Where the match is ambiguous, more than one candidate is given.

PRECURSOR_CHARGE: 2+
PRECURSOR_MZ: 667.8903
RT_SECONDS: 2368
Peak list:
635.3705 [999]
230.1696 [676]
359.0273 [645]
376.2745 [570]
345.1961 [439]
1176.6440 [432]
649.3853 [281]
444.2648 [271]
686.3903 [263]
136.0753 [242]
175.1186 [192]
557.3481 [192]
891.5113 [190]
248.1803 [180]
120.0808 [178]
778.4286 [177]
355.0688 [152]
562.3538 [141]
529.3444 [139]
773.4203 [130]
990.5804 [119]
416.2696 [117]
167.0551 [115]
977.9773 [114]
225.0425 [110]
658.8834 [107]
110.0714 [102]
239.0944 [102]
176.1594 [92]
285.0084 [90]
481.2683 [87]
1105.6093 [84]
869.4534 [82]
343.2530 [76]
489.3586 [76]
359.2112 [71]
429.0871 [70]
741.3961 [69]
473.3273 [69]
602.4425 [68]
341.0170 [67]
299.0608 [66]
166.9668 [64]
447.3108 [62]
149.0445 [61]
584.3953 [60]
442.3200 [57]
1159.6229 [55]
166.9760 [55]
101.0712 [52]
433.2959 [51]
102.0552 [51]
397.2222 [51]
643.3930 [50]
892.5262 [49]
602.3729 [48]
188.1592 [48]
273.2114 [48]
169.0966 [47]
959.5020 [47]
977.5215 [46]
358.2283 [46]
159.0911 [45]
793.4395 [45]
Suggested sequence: (tmt)-DVLESWK(tmt) 0.99
Precursor mass error: +1.0 ppm
Explained intensity: 40%
Bond coverage: 6 of 6
Precursor neutral mass: 1333.766 Da
Residues whose order the peaks leave open: none
Ion assignments:
376.2745: y_1 +K(tmt)
562.3538: y_2 +W
649.3853: y_3 +S
778.4286: y_4 +E
891.5113: y_5 +L
990.5804: y_6 +V
345.1961: b_1 +(tmt)-D
444.2648: b_2 +V
557.3481: b_3 +L
686.3903: b_4 +E
773.4203: b_5 +S
959.5020: b_6 +W
416.2696: a_2
658.8834: parent-H2O^2
102.0552: immonium E
159.0911: immonium W
230.1696: whole tag

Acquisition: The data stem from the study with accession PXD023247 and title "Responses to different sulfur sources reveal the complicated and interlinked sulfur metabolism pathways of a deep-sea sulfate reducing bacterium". The biological material was derived from Oceanidesulfovibrio marinus. Sample conditions: run type: fraction series; strain: CS1; material: cells. Protease for the digest: trypsin. Tandem mass spectra were obtained on Q Exactive Plus by means of HCD fragmentation.